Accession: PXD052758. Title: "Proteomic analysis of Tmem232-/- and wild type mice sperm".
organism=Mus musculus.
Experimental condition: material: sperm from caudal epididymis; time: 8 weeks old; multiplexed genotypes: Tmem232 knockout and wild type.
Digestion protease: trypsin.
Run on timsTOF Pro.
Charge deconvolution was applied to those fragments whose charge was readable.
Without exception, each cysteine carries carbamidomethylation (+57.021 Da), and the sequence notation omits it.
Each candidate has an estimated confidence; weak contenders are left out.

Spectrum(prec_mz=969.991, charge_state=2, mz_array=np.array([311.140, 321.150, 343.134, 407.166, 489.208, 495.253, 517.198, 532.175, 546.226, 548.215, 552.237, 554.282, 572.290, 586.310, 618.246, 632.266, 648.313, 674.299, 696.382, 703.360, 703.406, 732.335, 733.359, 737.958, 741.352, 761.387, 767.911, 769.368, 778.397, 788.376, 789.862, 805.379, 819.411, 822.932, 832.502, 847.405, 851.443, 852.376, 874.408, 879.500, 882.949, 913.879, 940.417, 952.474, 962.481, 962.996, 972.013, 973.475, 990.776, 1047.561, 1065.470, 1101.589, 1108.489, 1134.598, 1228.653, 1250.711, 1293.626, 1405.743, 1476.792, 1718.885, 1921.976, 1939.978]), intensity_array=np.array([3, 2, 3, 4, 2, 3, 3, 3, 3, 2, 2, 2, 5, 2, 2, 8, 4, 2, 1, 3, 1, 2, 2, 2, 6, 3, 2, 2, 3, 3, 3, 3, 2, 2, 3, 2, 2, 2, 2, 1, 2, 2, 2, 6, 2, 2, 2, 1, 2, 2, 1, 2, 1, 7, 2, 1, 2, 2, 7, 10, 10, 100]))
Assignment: GYGQGAGTLSTDKGESLGIK (0.90)
PTMs: none
Theoretical neutral mass: 1937.9694 Da
Share of listed intensity explained: 17%
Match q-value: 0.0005
From protein: Cysteine and glycine-rich protein 1 (Csrp1, P97315)
Protein positions: 72-91
Cleavage: one end was not made by the enzyme
Stretches of unproven order: G1-Y2, G3-G5, G7-L9, T11-D12, E15-K20
Peak annotations:
b6-17: 517.198
b8-18: 674.299
y7: 703.406
b9: 805.379
y17-17^2+: 822.932
y18-17^2+: 851.443
b10-18: 874.408
y10: 1047.561
b12: 1108.489
y11: 1134.598
b14: 1293.626
y14: 1405.743
y15: 1476.792
y18: 1718.885